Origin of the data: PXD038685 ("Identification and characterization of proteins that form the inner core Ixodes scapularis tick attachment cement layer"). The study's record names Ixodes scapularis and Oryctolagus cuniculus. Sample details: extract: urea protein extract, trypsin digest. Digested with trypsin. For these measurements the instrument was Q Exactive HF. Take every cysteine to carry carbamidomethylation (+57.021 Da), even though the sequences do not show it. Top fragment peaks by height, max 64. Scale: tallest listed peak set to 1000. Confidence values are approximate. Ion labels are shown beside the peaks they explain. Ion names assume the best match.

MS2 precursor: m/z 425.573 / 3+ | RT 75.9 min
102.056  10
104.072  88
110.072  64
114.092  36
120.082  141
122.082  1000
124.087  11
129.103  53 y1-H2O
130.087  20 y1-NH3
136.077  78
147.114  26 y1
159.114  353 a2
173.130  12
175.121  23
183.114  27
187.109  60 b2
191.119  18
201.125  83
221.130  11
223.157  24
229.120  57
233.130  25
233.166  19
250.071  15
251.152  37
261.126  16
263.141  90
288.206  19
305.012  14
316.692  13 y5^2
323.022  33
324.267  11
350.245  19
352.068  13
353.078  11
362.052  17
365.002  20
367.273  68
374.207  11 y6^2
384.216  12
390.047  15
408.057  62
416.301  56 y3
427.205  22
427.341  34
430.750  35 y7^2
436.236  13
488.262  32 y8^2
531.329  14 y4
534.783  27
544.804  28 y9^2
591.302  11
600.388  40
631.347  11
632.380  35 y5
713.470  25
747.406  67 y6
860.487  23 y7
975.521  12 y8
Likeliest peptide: SVLDIDTDLRK [0.99]
Elemental formula: C54H95N15O20
Calculated mass: 1273.6878 Da
Explained intensity: 26%
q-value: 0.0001
Source protein: Paramyosin (IscW_ISCW015113, B7QNK8)
Protein positions: 99-109
Neutral mass: 1273.697 Da